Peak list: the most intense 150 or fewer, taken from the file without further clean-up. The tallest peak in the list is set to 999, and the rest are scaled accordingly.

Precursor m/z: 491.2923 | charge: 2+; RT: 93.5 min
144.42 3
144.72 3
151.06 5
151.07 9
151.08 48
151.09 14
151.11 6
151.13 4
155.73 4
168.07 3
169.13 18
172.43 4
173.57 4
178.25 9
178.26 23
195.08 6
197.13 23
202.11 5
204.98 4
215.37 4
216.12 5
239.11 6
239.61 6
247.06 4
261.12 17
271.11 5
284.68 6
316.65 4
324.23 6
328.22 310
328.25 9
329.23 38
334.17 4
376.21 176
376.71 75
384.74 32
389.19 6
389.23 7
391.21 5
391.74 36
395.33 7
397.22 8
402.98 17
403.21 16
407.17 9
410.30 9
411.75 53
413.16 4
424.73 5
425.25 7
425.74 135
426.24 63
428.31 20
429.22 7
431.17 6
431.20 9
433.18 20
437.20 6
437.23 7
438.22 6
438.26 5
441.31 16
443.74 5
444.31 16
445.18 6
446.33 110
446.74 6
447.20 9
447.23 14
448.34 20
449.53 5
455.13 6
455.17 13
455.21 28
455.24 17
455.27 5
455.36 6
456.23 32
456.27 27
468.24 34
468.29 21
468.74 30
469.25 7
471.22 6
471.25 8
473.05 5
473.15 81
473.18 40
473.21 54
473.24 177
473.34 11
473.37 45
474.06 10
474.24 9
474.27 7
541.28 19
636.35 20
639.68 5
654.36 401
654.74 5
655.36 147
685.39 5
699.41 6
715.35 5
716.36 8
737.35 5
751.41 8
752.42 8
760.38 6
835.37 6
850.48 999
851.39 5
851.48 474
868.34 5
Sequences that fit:
* IPWGSIPVL (prob. 0.90)
Modifications: none
Chemical formula: C49H76N10O11
Calculated monoisotopic mass: 980.5695 Da
Matched intensity: 56%
Cleavages seen: 4 of 8
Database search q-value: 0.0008
Organism: Homo sapiens
Order taken from the database: I1-S5
Peak labels: 328.22: y3 | 441.31: y4 | 541.28: b5 | 654.36: b6 | 751.41: b7 | 850.48: b8 | 636.35: b6-H2O | 169.13: int(PV-CO) | 197.13: int(PV) | 329.23: y3 M+1 | 655.36: b6 M+1 | 752.42: b7 M+1 | 851.48: b8 M+1

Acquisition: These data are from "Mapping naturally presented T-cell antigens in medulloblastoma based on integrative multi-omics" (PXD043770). Species sampled: Homo sapiens. Sample conditions: material: brain tumor tissue; clinical group: medulloblastoma; extract: HLA class I immunoprecipitation (W6/32). Enzyme: none (no digestion step). Tandem mass spectra were obtained on Orbitrap Fusion Lumos by means of CID fragmentation.